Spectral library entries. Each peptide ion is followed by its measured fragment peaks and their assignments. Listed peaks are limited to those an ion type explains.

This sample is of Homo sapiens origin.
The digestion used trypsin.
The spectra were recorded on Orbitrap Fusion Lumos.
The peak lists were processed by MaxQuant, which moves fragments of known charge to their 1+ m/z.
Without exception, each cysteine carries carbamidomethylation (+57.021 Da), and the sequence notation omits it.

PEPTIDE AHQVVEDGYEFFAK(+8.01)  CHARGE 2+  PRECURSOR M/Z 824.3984
110.071;4 imm(H)
120.081;9 imm(F)
155.127;4 y1
181.108;7 a2
209.103;76 b2
226.164;5 y2
337.162;51 b3
373.232;6 y3
436.231;25 b4
520.301;11 y4
535.299;11 b5
664.342;6 b6
711.348;4 y12-H2O²⁺
779.370;5 b7
815.392;10 parent-H2O²⁺
869.429;15 y7
984.459;11 y8
1113.499;31 y9
1128.500;9 b10
1212.567;61 y10
1275.562;6 b11
1311.635;55 y11
1421.683;7 y12-H2O
1422.666;30 y12-NH3
1439.694;76 y12
1576.753;28 y13
1647.795;100 parent
Conf.: very strong, 99%

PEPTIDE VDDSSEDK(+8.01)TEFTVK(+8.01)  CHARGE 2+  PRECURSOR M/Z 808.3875
137.116;2 y1-H2O
155.127;4 y1
215.102;1 b2
355.243;2 y3
502.311;2 y4
732.407;2 y6
868.515;2 y7
983.539;3 y8
1112.583;1 y9
1199.613;2 y10
1286.644;7 y11
1344.575;1 b12-H2O
1401.671;8 y12
1516.703;6 y13
1615.775;100 parent
Conf.: very strong, 99%

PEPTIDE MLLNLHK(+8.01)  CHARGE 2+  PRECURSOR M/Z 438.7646
155.127;9 y1
217.137;87 a2
245.132;19 b2
292.186;19 y2
519.313;22 y4
632.397;100 y5
745.482;53 y6
876.525;15 parent
Conf.: very strong, 99%

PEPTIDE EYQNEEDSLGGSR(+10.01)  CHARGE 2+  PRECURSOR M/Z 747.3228
136.076;7 imm(Y)
201.124;5 int. SL
243.109;5 int. QN
265.119;25 a2
275.103;16 b2-H2O
292.130;11 int. YQ
329.181;9 y3
386.203;41 y4
403.162;24 b3-H2O
421.173;6 b3
499.288;12 y5
586.320;30 y6
646.246;14 b5-H2O
701.347;40 y7
812.379;9 y8-H2O
830.390;66 y8
941.422;8 y9-H2O
959.431;45 y9
1056.449;14 y10-NH3
1073.474;100 y10
1183.523;33 y11-H2O
1184.506;17 y11-NH3
1201.534;32 y11
Conf.: very strong, 99%